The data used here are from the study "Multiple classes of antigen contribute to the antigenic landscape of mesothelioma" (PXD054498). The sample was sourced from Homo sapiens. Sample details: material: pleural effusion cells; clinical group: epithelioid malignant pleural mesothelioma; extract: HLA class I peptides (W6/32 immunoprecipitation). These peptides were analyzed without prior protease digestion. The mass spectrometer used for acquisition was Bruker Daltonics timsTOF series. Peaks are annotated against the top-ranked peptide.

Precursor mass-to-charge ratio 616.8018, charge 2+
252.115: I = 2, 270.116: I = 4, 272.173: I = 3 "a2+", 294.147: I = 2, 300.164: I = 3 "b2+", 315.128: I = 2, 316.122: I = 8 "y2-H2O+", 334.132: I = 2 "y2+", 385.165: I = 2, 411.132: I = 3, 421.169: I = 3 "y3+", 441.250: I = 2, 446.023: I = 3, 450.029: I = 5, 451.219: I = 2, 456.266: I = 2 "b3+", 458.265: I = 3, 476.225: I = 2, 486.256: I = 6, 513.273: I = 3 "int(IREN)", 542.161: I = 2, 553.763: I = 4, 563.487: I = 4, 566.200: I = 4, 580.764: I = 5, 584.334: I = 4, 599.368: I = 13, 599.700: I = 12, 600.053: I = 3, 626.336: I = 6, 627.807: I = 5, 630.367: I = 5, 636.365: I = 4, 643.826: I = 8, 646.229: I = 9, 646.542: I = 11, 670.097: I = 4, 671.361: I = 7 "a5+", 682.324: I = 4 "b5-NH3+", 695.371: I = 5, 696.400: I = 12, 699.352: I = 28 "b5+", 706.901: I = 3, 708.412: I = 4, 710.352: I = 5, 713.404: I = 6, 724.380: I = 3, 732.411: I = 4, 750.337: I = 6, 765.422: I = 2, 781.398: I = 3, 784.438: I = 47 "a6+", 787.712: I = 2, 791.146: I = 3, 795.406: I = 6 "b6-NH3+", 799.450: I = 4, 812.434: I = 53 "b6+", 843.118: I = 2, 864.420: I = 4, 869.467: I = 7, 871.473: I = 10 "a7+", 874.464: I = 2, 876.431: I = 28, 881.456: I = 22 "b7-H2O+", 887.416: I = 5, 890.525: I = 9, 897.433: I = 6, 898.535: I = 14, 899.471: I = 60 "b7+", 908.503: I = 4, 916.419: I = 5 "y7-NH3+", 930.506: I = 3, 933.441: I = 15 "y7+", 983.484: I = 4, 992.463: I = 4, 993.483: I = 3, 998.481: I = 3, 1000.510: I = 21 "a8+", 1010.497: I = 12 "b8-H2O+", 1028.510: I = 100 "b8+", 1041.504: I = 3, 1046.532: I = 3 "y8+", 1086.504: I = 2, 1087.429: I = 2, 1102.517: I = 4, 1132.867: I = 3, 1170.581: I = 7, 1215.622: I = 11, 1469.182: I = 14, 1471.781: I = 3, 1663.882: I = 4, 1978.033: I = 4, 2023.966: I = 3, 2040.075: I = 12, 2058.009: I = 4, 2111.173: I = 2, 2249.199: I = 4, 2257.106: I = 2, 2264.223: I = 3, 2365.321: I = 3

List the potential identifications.
* WIRENISEW	0.99

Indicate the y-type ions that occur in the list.
y2, y3, y7 and y8.

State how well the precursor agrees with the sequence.
The calculated value is m/z 616.8066, and the resulting error is -7.7 ppm.

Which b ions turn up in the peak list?
b2, b3, b5, b6, b7 and b8.